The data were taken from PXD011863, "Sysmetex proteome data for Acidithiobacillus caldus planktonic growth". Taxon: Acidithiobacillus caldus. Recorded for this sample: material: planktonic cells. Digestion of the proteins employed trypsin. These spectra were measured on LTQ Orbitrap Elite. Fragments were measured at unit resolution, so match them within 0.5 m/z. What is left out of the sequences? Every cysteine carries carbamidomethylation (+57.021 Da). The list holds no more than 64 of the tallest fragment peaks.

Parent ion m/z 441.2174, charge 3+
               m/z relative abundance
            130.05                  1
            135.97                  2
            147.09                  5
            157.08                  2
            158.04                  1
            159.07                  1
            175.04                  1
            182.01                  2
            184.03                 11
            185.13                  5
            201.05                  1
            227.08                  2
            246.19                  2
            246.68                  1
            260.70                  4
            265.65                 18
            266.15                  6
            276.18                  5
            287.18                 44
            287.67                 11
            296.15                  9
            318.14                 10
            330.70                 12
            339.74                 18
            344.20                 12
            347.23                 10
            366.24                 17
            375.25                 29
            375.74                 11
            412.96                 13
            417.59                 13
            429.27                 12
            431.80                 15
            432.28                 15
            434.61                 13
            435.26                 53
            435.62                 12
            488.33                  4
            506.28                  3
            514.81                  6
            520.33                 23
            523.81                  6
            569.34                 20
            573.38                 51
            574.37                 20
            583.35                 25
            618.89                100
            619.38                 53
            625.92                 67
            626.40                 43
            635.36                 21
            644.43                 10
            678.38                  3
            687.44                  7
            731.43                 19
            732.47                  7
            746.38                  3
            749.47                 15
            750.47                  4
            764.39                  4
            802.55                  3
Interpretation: ALS(-h2o)EHASAPEAEK 60%; or ALSE(-h2o)HASAPEAEK 25%
The doubt is over which residue is modified.
From protein: Chaperone protein DnaK (dnaK, A0A1E7YMD0); Residues: 549-561; Observed mass: 1320.630 Da
Interpreted peaks under the best match: 147.09 = y1, 276.18 = y2, 347.23 = y3, 573.38 = y5, 644.43 = y6, 731.43 = y7, 802.55 = y8, 569.34 = y11²⁺, 625.92 = y12²⁺, 520.33 = b5, 260.70 = b5²⁺, 296.15 = b6²⁺, 678.38 = b7, 339.74 = b7²⁺, 749.47 = b8, 375.25 = b8²⁺, 488.33 = b10²⁺, 523.81 = b11²⁺, 330.70 = b7-H2O²⁺, 514.81 = b11-H2O²⁺, 157.08 = a2, 287.18 = y5²⁺ or b6-H2O²⁺, 366.24 = y7²⁺ or b8-H2O²⁺, 435.26 = prec-H2O³⁺, 574.37 = y5+i, 732.47 = y7+i, 750.47 = b8+i